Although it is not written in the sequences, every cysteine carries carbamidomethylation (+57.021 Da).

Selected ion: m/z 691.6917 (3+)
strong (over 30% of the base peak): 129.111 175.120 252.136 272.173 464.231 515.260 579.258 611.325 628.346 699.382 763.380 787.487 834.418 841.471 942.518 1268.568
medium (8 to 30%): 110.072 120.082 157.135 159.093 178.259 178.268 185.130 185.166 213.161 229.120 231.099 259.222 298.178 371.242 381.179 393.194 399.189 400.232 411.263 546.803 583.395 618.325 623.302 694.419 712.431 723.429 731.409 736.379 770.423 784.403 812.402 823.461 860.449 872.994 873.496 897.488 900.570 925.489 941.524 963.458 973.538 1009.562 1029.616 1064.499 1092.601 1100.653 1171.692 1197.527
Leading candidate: SPLLSTLEPATEAAIDAAM[Oxidation]R
Estimated confidence: very high
Modifications: oxidation on M19
Precursor mass error: +3.5 ppm
Share of listed intensity explained: 42%
Cleavages seen: 12 of 19
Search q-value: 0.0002
Protein match: 4-hydroxy-tetrahydrodipicolinate synthase (dapAch2, Q2KAF2)
Protein's organism: Rhizobium etli
Neutral mass: 2072.053 Da
Ions assigned: 175.120: y1; 298.178: b3; 393.194: y3; 399.189: internal-EPAT; 400.232: y4-CH4SO; 411.263: b4; 464.231: y4; 515.260: y5-CH4SO; 579.258: y5; 628.346: y6-CH4SO; 694.419: b7-H2O; 699.382: y7-CH4SO; 712.431: b7; 763.380: y7; 770.423: y8-CH4SO; 823.461: b8-H2O; 834.418: y8; 841.471: b8; 963.458: y9; 1009.562: b10; 1092.601: b11-H2O

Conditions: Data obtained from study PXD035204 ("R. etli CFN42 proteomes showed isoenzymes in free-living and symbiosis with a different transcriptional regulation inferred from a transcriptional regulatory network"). Origin (species): Rhizobium etli CFN 42. Sample details: strain: CFN42; material: bacteroids from root nodules; setting: symbiosis with Phaseolus vulgaris; time: 18 days post-inoculation. The peptides come from proteins digested with trypsin. Fragment spectra were generated by HCD and measured on LTQ.